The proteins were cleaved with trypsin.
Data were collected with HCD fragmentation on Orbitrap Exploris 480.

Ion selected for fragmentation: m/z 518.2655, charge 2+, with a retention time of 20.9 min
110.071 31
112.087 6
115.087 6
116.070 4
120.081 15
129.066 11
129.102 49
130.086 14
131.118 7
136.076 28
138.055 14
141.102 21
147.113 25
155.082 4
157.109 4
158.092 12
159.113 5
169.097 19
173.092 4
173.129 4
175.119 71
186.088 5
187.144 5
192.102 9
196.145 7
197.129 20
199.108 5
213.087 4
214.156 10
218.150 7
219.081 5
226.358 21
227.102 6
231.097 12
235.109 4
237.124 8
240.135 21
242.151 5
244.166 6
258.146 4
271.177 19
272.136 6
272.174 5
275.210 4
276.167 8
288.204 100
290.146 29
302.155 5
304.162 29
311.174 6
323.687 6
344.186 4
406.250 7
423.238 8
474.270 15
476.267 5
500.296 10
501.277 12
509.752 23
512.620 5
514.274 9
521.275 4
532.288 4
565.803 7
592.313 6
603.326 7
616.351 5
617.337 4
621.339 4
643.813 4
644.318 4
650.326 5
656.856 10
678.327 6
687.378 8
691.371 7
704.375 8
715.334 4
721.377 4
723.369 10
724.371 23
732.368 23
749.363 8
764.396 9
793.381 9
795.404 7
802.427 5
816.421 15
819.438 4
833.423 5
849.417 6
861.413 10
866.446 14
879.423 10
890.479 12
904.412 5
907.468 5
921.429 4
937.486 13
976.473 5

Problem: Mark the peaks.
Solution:
- 175.12: y1
- 304.16: y2
- 764.40: y6
- 879.42: y7
- 272.14: b2
- 532.29: b4
- 603.33: b5
- 732.37: b6
- 861.41: b7
- 157.11: y1-H2O
- 158.09: y1-NH3
- 514.27: b4-H2O
- 704.38: a6
- 509.75: parent-NH3^2+
- 112.09: immonium R-NH3
- 120.08: immonium F

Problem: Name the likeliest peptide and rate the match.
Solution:
  RDFLAEER 0.99

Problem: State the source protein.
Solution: Phosphatidate phosphatase LPIN3 (LPIN3, Q9BQK8), residues 534 to 541.

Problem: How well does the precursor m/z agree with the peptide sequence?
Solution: Error in ppm: +1.9 (calculated m/z 518.2645).

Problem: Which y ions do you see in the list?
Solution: y1, y2, y6 and y7.

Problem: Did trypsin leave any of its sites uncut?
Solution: 1 missed: after R1.